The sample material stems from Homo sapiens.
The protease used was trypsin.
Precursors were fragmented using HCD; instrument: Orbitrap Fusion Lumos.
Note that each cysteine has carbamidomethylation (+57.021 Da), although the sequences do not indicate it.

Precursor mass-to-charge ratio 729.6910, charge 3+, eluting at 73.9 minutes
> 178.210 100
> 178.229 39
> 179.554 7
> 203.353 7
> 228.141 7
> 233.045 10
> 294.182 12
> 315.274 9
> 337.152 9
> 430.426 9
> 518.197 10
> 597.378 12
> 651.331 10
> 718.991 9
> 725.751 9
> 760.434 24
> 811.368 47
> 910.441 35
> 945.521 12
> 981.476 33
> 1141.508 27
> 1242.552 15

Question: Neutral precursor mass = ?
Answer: 2186.051 Da, i.e. (m/z − 1.00728) × 3.

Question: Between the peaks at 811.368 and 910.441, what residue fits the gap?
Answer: Gap 99.073: valine (V), residue mass 99.068.

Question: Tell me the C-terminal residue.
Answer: K, lysine.

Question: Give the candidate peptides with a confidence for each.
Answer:
  K[GG]LQLYGQTCAVCLEDFK (prob. 99%)

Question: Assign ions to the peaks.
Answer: y6 811.368 | y7 910.441 | y8 981.476 | y9 1141.508 | b5 760.434 | y10 1242.552 | b4 597.378 | y2 294.182 | b7 945.521 | int(CLED) 518.197 | y5 651.331

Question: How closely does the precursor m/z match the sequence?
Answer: Taking 729.6906 as the calculated m/z, the error equals +0.5 ppm.

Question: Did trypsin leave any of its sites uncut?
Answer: None.